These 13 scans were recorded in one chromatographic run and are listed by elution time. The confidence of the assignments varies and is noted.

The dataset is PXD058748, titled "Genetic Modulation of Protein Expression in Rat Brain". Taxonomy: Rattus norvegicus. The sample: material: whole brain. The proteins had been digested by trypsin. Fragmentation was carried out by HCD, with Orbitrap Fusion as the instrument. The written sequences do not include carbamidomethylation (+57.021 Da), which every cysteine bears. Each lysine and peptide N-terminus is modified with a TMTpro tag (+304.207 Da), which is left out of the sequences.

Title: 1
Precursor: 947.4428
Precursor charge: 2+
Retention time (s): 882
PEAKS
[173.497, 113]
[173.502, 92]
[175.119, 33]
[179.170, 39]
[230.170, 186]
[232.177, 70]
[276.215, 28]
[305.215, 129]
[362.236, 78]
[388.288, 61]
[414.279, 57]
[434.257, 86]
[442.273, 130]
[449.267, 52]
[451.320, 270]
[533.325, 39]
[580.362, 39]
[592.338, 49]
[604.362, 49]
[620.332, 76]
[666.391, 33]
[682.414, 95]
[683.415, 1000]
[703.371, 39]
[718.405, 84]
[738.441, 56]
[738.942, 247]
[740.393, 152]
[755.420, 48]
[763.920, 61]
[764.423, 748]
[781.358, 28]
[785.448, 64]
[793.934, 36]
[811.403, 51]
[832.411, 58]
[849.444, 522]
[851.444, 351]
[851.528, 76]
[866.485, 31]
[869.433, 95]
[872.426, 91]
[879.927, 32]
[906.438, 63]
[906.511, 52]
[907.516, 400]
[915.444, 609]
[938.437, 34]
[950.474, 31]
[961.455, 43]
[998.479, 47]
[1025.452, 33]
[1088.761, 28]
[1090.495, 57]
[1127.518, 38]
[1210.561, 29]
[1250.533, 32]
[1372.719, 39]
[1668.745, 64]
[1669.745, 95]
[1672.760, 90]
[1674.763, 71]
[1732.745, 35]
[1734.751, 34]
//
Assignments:
ion	m/z
y1 +K	451.320
y2 +E	580.362
y3 +C	740.393
y4 +E	869.433
y5 +E	998.479
y6 +E	1127.518
b1 +G	362.236
b2 +S	449.267
b4 +GN	620.332
b7 +M(+15.99)EE	1025.452
y7-CH4SO	1210.561
b5-CH4SO	703.371
b6-CH4SO	832.411
b7-CH4SO	961.455
b8-CH4SO	1090.495
b9-CH4SO	1250.533
a4	592.338
parent-CH4SO++	915.444
parent-H2O++	938.437
tag ion	305.215
Putative IDs:
1) GSGNM(+15.99)EEECEK: 0.90
Explained intensity: 26%; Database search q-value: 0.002; Order not shown by the fragments: G3-N4

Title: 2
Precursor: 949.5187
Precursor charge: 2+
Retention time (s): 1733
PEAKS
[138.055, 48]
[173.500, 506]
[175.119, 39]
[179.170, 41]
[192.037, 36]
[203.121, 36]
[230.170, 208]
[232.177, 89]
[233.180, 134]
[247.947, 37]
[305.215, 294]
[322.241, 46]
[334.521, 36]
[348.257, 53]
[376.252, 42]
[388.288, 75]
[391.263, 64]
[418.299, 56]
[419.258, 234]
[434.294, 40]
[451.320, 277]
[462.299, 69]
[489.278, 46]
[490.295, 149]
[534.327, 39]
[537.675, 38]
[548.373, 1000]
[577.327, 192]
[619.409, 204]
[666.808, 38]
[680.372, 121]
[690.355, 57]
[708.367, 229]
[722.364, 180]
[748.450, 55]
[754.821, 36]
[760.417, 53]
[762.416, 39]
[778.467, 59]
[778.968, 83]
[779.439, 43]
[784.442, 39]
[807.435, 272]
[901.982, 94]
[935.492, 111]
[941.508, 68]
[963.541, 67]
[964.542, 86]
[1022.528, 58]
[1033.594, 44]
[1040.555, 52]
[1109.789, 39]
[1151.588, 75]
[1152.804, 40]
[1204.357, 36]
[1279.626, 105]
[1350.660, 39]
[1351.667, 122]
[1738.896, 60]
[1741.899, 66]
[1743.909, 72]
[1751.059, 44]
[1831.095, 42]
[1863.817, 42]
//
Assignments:
ion	m/z
y1 +K	451.320
y2 +P	548.373
y3 +A	619.409
y4 +E	748.450
y6 +SQ	963.541
b1 +N	419.258
b2 +A	490.295
b3 +S	577.327
b4 +M	708.367
b5 +V	807.435
b6 +Q	935.492
b7 +S	1022.528
b9 +QE	1279.626
b10 +A	1350.660
y1-NH3	434.294
b4-H2O	690.355
a1	391.263
a2	462.299
a4	680.372
a5	779.439
tag ion	305.215
Putative IDs:
1) NASMVQSQEAPK: 0.99
Explained intensity: 54%; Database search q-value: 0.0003; Order not shown by the fragments: none

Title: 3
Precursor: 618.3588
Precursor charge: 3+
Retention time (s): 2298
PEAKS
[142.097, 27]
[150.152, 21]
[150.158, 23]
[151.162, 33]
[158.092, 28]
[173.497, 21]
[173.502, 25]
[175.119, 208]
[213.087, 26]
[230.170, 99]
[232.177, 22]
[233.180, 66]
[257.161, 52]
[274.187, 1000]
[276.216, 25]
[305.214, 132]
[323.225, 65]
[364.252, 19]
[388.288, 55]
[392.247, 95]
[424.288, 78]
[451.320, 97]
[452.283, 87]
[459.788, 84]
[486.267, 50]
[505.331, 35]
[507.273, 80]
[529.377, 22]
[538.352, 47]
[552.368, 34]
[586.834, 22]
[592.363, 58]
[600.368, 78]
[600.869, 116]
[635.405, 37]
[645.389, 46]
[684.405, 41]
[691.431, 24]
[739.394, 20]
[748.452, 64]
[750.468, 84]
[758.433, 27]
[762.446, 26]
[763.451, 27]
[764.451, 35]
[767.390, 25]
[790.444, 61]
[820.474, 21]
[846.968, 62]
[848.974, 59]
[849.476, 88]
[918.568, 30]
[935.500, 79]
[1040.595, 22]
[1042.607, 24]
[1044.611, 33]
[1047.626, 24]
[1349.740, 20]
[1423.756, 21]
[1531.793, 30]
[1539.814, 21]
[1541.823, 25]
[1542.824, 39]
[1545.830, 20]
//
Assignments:
ion	m/z
y1 +R	175.119
y2 +V	274.187
y4 +PD	486.267
y5 +K	918.568
y5++	459.788
b1 +S	392.247
b2 +I	505.331
b3 +S	592.363
b4 +V	691.431
b5 +E	820.474
b6 +D	935.500
b7++ +K	684.405
b9++ +PD	790.444
y1-NH3	158.092
y2-NH3	257.161
a1	364.252
int(PD)	213.087
int(DKP)	645.389
tag ion	305.214
Putative IDs:
1) SISVEDKPDVR: 0.99
Explained intensity: 51%; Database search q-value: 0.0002; Order not shown by the fragments: P8-D9

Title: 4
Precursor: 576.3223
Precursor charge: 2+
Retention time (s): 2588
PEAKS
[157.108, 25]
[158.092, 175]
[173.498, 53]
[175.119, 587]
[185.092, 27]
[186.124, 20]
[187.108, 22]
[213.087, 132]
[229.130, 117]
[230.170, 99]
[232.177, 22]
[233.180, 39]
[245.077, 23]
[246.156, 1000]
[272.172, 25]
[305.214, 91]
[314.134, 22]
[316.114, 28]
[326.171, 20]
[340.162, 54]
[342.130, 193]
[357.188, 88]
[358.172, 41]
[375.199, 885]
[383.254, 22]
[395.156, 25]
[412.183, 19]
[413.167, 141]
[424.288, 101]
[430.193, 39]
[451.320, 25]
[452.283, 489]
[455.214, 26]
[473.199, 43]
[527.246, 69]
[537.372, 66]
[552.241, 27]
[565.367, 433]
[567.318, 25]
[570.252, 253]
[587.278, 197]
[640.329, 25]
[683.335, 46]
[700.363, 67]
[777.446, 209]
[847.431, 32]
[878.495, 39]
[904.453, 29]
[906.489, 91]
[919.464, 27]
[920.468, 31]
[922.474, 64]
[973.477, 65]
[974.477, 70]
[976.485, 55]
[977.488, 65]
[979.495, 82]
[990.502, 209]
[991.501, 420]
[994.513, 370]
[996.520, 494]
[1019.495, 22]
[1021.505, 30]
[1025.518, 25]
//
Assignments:
ion	m/z
y1 +R	175.119
y2 +A	246.156
y3 +E	375.199
y5 +PD	587.278
y6 +L	700.363
b1 +F	452.283
b2 +L	565.367
b4 +PD	777.446
b5 +E	906.489
y1-H2O	157.108
y1-NH3	158.092
y2-NH3	229.130
y3-H2O	357.188
y3-NH3	358.172
y4-NH3	473.199
y5-NH3	570.252
y6-NH3	683.335
a1	424.288
a2	537.372
a5	878.495
parent-H2O++	567.318
int(PD-CO)	185.092
int(PD)	213.087
int(DE)	245.077
int(DEA)	316.114
int(LPD)	326.171
int(PDE)	342.130
int(PDEA)	413.167
int(LPDE)	455.214
tag ion	305.214
Putative IDs:
1) FLPDEAR: 0.98
Explained intensity: 68%; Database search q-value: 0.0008; Order not shown by the fragments: P3-D4

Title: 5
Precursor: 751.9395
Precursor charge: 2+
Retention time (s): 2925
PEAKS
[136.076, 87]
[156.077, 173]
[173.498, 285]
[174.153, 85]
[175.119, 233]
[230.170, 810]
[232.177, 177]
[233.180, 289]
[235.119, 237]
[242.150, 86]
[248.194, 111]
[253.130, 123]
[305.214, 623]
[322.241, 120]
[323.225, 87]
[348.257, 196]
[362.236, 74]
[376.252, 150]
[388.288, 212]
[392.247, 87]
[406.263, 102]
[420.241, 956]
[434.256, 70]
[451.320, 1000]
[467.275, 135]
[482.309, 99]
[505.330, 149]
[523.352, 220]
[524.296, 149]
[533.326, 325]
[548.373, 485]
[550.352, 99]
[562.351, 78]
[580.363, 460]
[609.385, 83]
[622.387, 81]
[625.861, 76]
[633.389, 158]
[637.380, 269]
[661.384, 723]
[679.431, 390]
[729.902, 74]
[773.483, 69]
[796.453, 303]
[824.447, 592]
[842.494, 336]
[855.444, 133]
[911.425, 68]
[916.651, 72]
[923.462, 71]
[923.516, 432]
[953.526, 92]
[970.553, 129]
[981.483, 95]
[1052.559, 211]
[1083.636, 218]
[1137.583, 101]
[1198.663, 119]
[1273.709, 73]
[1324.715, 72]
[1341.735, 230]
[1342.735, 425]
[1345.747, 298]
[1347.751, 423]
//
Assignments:
ion	m/z
y1 +K	451.320
y2 +E	580.363
y3 +V	679.431
y4 +Y	842.494
y5 +Q	970.553
y6 +L	1083.636
b1 +D	420.241
b2 +L	533.326
b3 +Q	661.384
b4 +Y	824.447
b5 +V	923.516
b6 +E	1052.559
y2-H2O	562.351
y5-NH3	953.526
a1	392.247
a2	505.330
a3	633.389
a4	796.453
int(LQ)	242.150
immonium Y	136.076
tag ion	305.214
Putative IDs:
1) DLQYVEK: 0.99
Explained intensity: 50%; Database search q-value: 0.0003; Order not shown by the fragments: none

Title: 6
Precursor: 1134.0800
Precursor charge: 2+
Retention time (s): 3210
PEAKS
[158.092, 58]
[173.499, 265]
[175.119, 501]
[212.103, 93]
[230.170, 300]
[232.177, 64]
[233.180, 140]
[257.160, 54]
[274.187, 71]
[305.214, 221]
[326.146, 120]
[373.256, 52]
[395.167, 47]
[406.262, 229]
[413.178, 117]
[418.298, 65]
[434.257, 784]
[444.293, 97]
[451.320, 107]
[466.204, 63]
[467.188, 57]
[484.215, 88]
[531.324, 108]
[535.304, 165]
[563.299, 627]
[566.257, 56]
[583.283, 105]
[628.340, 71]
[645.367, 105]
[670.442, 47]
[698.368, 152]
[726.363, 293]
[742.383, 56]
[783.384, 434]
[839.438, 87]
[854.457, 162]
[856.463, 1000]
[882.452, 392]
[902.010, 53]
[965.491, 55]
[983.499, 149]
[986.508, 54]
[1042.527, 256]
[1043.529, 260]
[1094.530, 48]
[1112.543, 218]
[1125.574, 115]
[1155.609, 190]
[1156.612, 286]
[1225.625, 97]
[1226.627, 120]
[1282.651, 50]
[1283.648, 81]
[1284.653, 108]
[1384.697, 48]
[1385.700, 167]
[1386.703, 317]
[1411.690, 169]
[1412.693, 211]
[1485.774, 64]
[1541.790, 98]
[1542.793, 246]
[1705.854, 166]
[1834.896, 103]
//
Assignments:
ion	m/z
y1 +R	175.119
y2 +V	274.187
y3 +V	373.256
y4 +A	444.293
y5 +S	531.324
y6 +N	645.367
y8 +PN	856.463
y10 +GE	1042.527
y11 +L	1155.609
y12 +E	1284.653
y13 +T	1385.700
y15 +GV	1541.790
b1 +E	434.257
b2 +E	563.299
b3 +Y	726.363
b4 +G	783.384
b5 +V	882.452
b6 +T	983.499
b7 +E	1112.543
b8 +L	1225.625
b9 +G	1282.651
b10 +E	1411.690
y1-NH3	158.092
y2-NH3	257.160
y6-NH3	628.340
y7-NH3	742.383
y8-NH3	839.438
b6-H2O	965.491
b7-H2O	1094.530
a1	406.262
a2	535.304
a3	698.368
a5	854.457
int(PN)	212.103
int(PNN)	326.146
int(PNNS)	413.178
int(PNNSA)	484.215
int(PNNSAV)	583.283
tag ion	305.214
y10 13C	1043.529
b8 13C	1226.627
b10 13C	1412.693
Putative IDs:
1) EEYGVTELGEPNNSAVVR: 0.99
Explained intensity: 75%; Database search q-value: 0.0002; Order not shown by the fragments: P11-N12

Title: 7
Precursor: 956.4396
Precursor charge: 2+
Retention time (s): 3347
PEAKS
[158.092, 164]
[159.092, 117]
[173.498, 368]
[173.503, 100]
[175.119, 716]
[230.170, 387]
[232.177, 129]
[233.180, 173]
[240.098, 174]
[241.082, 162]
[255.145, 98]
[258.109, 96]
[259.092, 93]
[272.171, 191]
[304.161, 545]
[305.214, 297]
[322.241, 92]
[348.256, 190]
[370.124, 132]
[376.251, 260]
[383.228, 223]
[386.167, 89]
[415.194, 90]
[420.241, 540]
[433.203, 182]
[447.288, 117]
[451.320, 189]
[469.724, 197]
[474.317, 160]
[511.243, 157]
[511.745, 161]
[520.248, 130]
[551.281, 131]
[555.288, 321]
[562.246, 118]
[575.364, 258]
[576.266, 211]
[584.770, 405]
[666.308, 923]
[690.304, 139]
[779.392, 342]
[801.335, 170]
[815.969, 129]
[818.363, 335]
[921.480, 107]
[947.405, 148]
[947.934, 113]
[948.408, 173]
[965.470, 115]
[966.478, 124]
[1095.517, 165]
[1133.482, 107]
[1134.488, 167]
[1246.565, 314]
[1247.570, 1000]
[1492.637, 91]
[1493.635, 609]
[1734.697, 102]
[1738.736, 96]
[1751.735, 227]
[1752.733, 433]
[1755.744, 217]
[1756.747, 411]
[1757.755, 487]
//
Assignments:
ion	m/z
y1 +R	175.119
y2 +E	304.161
y3 +E	433.203
y4 +E	562.246
y5 +Q	690.304
y6 +Q	818.363
y7 +E	947.405
y8 +W	1133.482
y9 +L	1246.565
y11 +MD	1492.637
b1 +D	420.241
b2 +M	551.281
b3 +D	666.308
b4 +L	779.392
b5 +W	965.470
y1-NH3	158.092
y3-H2O	415.194
y6-NH3	801.335
parent-NH3++	947.934
int(EQQ)	386.167
immonium W	159.092
tag ion	305.214
y7 13C	948.408
b5 13C	966.478
Putative IDs:
1) DMDLWEQQEEER: 0.99
Explained intensity: 39%; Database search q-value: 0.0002; Order not shown by the fragments: none

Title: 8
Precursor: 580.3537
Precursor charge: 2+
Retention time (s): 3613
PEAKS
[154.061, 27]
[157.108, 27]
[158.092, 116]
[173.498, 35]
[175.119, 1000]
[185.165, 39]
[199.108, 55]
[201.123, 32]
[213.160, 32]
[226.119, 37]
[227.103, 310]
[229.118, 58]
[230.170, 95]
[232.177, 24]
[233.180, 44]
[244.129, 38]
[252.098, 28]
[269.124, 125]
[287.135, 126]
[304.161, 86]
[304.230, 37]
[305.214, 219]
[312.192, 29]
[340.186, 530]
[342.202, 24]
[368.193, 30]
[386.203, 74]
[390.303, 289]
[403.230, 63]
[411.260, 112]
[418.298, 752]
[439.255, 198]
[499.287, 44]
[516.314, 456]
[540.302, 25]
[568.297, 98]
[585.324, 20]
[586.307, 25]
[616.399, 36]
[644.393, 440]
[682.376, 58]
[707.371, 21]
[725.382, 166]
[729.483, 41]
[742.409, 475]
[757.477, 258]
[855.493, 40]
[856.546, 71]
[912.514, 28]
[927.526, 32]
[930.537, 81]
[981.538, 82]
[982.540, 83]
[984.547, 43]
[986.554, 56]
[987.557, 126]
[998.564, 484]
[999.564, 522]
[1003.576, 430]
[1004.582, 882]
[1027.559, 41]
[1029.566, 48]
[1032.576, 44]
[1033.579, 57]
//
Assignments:
ion	m/z
y1 +R	175.119
y2 +E	304.161
y3 +V	403.230
y4 +L	516.314
y6 +PE	742.409
b1 +L	418.298
b3 +PE	644.393
b4 +L	757.477
b5 +V	856.546
y1-H2O	157.108
y1-NH3	158.092
y2-NH3	287.135
y3-NH3	386.203
y4-NH3	499.287
y6-NH3	725.382
a1	390.303
a3	616.399
a4	729.483
int(LV-CO)	185.165
int(PE-CO)	199.108
int(VE-CO)	201.123
int(LV)	213.160
int(PE)	227.103
int(VE)	229.118
int(PEL)	340.186
int(ELV)	342.202
int(PELV)	439.255
int(PELVE)	568.297
tag ion	305.214
Putative IDs:
1) LPELVER: 0.75
2) IPELVER: 0.20

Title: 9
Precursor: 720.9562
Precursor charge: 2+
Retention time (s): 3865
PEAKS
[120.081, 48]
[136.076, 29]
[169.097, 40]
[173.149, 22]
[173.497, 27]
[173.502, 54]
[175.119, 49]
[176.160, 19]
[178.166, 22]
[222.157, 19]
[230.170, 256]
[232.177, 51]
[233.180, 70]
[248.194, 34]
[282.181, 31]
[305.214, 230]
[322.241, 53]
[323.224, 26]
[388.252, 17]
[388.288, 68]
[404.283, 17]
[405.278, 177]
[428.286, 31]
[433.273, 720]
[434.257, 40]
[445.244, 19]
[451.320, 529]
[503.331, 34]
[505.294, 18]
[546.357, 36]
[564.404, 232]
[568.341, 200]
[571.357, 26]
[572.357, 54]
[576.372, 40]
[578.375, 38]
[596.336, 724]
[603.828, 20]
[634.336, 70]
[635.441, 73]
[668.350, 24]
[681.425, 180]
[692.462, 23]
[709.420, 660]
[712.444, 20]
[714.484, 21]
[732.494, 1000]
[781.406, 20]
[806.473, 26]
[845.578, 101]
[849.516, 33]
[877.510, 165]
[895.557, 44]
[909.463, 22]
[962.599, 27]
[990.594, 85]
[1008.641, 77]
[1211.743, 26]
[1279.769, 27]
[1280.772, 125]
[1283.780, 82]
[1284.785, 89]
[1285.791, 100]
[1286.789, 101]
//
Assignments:
ion	m/z
y1 +K	451.320
y2 +I	564.404
y3 +A	635.441
y4 +P	732.494
y5 +L	845.578
y6 +Y	1008.641
b1 +Q	433.273
b2 +Y	596.336
b3 +L	709.420
b4 +P	806.473
b5 +A	877.510
b6 +I	990.594
y4-H2O	714.484
a1	405.278
a2	568.341
a3	681.425
a5	849.516
a6	962.599
parent-NH3++	712.444
int(PA)	169.097
int(LPA)	282.181
int(YLPA)	445.244
immonium Y	136.076
tag ion	305.214
Putative IDs:
1) QYLPAIK: 0.99
Explained intensity: 74%; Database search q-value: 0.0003; Order not shown by the fragments: none

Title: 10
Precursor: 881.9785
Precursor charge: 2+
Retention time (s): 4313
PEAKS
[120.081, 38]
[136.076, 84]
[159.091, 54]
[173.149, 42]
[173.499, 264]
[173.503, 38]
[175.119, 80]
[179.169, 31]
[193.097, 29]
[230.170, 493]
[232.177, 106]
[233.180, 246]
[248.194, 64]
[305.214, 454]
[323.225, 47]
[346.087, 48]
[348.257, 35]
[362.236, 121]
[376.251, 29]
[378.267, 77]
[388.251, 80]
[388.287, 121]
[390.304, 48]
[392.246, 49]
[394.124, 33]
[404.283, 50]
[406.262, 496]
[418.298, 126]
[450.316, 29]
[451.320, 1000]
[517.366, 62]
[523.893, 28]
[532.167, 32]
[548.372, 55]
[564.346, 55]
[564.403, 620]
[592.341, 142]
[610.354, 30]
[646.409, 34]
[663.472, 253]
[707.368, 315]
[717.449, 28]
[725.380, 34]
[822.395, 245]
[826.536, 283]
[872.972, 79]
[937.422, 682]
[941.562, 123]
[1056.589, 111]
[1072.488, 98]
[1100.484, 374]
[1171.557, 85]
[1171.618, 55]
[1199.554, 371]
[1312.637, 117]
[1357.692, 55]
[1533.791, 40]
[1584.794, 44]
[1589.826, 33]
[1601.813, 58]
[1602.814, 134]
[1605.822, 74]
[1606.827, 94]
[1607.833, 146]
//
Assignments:
ion	m/z
y1 +K	451.320
y2 +L	564.403
y3 +V	663.472
y4 +Y	826.536
y5 +D	941.562
y6 +D	1056.589
y7 +D	1171.618
y8 +W	1357.692
b1 +T	406.262
b2 +W	592.341
b3 +D	707.368
b4 +D	822.395
b5 +D	937.422
b6 +Y	1100.484
b7 +V	1199.554
b8 +L	1312.637
a1	378.267
a2	564.346
a6	1072.488
a7	1171.557
parent-H2O++	872.972
int(DDD)	346.087
int(DDY)	394.124
int(WDDD)	532.167
immonium Y	136.076
immonium W	159.091
tag ion	305.214
Putative IDs:
1) TWDDDYVLK: 0.99
Explained intensity: 67%; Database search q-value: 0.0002; Order not shown by the fragments: none

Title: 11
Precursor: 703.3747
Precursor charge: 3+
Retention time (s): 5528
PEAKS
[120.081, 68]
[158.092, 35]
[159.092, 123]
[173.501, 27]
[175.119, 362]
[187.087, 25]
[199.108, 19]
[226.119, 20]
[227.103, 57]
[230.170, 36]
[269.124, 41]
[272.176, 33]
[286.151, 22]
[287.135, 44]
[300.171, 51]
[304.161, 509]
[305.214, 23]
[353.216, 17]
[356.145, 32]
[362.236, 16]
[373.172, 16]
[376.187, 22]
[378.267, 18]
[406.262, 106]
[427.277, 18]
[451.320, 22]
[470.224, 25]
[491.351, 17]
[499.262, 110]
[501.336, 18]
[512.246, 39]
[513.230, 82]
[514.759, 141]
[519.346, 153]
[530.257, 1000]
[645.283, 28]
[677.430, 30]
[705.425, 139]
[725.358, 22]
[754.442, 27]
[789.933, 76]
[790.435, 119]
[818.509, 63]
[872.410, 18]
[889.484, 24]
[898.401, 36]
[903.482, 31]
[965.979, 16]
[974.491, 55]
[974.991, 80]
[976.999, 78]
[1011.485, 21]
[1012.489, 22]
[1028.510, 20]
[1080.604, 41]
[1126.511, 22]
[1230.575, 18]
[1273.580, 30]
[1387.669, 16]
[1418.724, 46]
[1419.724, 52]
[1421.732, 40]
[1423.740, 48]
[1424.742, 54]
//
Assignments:
ion	m/z
y1 +R	175.119
y2 +E	304.161
y4 +PE	530.257
y5 +D	645.283
y8 +INR	1028.510
y8++	514.759
b1 +T	406.262
b2 +L	519.346
b3 +W	705.425
b4 +L	818.509
b6 +FD	1080.604
b10++	789.933
y1-NH3	158.092
y2-H2O	286.151
y2-NH3	287.135
y4-H2O	512.246
y4-NH3	513.230
y7-NH3	898.401
y8-NH3	1011.485
y9-NH3	1126.511
y10-NH3	1273.580
b2-H2O	501.336
a1	378.267
a2	491.351
a3	677.430
int(PE-CO)	199.108
int(PE)	227.103
int(LW-CO)	272.176
int(LW)	300.171
int(PEE)	356.145
int(LFD)	376.187
int(DINR)	499.262
immonium F	120.081
immonium W	159.092
tag ion	305.214
b10++ 13C	790.435
y8-NH3 13C	1012.489
Putative IDs:
1) TLWLFDINRDPEER: 0.99
Explained intensity: 81%; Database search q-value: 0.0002; Order not shown by the fragments: F5-D6, I7-R9, P11-E12

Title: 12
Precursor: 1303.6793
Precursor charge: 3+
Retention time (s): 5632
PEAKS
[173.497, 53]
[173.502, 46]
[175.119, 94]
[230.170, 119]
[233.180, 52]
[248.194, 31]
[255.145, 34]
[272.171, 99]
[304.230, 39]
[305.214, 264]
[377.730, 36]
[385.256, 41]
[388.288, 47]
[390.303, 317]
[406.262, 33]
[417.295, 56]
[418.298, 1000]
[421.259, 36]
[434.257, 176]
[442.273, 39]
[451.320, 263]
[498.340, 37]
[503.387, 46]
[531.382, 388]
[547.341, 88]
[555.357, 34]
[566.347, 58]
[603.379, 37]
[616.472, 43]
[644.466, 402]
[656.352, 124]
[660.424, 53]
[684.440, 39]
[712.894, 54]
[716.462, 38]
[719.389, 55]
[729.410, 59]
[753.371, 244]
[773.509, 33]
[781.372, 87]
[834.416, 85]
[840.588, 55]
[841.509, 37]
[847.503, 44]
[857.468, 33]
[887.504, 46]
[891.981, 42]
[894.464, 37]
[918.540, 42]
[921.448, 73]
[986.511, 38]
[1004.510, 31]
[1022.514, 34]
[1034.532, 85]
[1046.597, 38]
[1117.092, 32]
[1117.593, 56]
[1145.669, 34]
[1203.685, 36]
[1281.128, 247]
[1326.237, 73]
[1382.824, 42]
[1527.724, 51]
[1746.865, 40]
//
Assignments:
ion	m/z
y1 +R	175.119
y2 +P	272.171
y3 +L	385.256
y4 +L	498.340
y6 +SV	684.440
y7 +Y	847.503
y8 +A	918.540
y9 +Q	1046.597
y10 +V	1145.669
b1 +L	418.298
b6	841.509
y2-NH3	255.145
a1	390.303
tag ion	305.214
Putative IDs:
1) LPPTAGLEDLQIHSQQEEEQSEVQAYSVLLPR: 0.90
Explained intensity: 35%; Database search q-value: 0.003; Order not shown by the fragments: P2-G6, L7-E22, S27-V28

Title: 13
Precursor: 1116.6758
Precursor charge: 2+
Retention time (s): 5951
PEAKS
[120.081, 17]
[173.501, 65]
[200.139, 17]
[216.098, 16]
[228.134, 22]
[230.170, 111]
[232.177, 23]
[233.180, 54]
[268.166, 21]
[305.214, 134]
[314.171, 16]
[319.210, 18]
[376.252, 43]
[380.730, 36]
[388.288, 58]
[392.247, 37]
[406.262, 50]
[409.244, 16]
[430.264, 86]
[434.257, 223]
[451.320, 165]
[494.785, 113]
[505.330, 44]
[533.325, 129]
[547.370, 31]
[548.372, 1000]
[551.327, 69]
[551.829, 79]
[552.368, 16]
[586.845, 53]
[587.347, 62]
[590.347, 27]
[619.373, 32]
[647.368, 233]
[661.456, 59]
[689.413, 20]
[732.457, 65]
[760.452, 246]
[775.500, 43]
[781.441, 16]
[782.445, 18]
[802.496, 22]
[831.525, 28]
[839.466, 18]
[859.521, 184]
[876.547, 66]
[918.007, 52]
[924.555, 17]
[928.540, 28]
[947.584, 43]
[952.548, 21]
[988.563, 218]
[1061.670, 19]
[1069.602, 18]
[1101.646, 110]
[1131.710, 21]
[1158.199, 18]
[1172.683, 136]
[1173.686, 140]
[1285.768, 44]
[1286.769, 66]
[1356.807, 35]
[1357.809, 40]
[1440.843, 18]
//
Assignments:
ion	m/z
y1 +K	451.320
y2 +P	548.372
y3 +I	661.456
y4 +N	775.500
y5 +T	876.547
y6 +A	947.584
y8 +AL	1131.710
b1 +E	434.257
b2 +V	533.325
b3 +N	647.368
b4 +L	760.452
b5 +V	859.521
b6 +E	988.563
b7 +L	1101.646
b8 +A	1172.683
b9 +L	1285.768
b10 +A	1356.807
a1	406.262
a2	505.330
a3	619.373
a4	732.457
a5	831.525
int(NL-CO)	200.139
int(TN)	216.098
int(NL)	228.134
int(ELA)	314.171
tag ion	305.214
b8 13C	1173.686
b9 13C	1286.769
b10 13C	1357.809
Putative IDs:
1) EVNLVELALATNIPK: 0.99
Explained intensity: 73%; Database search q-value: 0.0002; Order not shown by the fragments: none